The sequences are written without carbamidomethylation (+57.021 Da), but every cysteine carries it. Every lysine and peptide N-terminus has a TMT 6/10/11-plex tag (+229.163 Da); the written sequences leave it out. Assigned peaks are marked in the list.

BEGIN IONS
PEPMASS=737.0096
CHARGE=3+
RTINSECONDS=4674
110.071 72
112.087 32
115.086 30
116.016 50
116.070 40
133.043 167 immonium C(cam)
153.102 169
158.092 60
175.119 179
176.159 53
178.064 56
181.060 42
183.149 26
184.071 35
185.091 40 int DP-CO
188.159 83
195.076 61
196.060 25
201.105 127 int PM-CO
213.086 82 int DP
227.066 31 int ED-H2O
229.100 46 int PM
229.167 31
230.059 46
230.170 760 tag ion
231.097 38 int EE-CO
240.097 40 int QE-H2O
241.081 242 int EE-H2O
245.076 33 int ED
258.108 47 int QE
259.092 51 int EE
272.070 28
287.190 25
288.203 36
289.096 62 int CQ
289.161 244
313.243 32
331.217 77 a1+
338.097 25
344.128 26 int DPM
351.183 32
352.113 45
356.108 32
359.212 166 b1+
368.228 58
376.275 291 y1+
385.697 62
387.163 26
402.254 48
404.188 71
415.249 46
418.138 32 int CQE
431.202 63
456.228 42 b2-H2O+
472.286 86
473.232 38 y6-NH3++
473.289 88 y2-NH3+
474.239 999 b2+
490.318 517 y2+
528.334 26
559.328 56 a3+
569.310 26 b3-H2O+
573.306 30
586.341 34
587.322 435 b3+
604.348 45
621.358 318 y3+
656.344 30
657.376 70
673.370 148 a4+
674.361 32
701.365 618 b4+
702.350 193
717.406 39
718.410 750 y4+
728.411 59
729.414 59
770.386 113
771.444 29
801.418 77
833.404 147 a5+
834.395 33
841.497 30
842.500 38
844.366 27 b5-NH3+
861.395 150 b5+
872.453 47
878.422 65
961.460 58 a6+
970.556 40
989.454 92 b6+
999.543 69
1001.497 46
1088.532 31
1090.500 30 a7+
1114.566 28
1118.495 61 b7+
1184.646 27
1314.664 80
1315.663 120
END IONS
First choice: EDLNCQEEEDPMNK (99%)
Mods: only the fixed ones; Elemental formula: C84[13C]8H147N21[15N]2O35S2; Explained intensity: 66%; Bond coverage: 11 of 13; Taxon: Homo sapiens; Neutral mass: 2208.007 Da; Order not fixed by the main ion series: E8-D10

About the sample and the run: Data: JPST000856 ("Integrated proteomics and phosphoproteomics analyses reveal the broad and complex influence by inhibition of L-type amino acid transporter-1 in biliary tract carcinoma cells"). Derived from Homo sapiens. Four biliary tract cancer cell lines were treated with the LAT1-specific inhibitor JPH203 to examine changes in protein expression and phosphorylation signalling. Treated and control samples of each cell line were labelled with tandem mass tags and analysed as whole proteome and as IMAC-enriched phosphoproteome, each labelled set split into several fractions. Conditions of this sample: strain: KKU-213; material: biliary tract cancer cells; extract: whole proteome. Enzyme: trypsin. Spectrometer: Q Exactive.